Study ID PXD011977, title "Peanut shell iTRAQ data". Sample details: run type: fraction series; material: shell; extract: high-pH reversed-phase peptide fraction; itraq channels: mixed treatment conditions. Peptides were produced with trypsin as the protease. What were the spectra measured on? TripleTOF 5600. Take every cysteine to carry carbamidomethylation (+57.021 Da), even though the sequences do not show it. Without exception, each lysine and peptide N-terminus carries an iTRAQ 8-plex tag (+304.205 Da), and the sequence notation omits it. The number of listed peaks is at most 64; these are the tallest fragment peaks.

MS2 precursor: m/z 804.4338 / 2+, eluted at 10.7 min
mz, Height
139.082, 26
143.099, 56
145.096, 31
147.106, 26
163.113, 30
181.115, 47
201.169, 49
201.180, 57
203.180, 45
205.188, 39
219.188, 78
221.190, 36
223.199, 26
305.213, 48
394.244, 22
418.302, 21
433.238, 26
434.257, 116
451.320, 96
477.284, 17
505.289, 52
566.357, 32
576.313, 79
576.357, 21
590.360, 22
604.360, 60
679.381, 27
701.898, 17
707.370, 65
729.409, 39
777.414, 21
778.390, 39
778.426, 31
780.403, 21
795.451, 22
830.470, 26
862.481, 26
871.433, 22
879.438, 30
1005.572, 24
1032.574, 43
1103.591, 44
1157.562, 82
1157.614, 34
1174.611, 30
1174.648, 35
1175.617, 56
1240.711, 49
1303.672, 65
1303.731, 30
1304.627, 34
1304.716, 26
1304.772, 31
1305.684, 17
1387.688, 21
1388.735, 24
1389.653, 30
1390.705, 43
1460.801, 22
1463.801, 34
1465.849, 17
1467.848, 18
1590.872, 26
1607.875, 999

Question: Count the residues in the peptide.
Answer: 9 residues long.

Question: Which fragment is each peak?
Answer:
y1	451.320
y3	729.409
y4	830.470
y7	1103.591
y8	1174.611
b1	434.257
b2	505.289
b4	707.370
b6	879.438
b8	1157.562
a4	679.381
tag ion	305.213

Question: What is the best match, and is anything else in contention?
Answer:
1. EAAMATYDK (confident)

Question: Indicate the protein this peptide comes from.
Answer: Dihydrolipoyl dehydrogenase (Ahy_B01g055422, A0A445AW73), residues 497 to 505 (not unique: other genes encoding it, 1).

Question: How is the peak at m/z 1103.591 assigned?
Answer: m/z 1103.591 corresponds to y7, i.e. the last 7 residues (AMATYDK), charge 1+.